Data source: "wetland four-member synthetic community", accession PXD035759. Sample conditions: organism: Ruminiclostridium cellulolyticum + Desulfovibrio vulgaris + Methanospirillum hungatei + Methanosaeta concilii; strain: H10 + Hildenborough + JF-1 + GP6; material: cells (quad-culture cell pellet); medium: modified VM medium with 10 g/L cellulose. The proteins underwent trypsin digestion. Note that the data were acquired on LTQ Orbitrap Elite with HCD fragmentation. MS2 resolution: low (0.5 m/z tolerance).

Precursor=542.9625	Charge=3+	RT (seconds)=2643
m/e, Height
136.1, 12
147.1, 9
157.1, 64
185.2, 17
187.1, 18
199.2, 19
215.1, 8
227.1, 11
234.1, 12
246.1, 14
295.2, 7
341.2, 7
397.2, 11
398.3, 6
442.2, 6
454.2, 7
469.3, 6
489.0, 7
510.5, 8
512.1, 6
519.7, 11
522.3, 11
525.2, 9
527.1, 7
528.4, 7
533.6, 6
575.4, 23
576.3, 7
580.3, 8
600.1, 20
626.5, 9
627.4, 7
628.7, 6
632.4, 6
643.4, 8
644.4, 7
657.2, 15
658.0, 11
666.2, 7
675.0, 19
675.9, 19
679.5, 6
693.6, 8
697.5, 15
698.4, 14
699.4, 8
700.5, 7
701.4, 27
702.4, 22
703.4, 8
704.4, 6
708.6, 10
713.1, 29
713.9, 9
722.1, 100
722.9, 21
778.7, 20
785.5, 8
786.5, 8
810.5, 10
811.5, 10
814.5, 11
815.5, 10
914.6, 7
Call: ALEDNGIKYLLYSK
Estimated probability: 99%
Molecular formula: C75H119N17O23
Precursor mass error: -0.5 ppm
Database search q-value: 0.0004
Protein match: Iron-containing alcohol dehydrogenase (Ccel_0894, B8I8N3)
Taxon: Ruminiclostridium cellulolyticum
Ions assigned:
136.1	imm(Y)
147.1	y1
157.1	a2
185.2	b2
199.2	y3(2+)
234.1	y2
397.2	y3
510.5	y4
525.2	b5-18
600.1	b6 or y10(2+)
657.2	y11(2+)
697.5	b12(2+)
713.1	b7 or y12-18(2+)
722.1	y12(2+)
778.7	y13(2+)
914.6	y7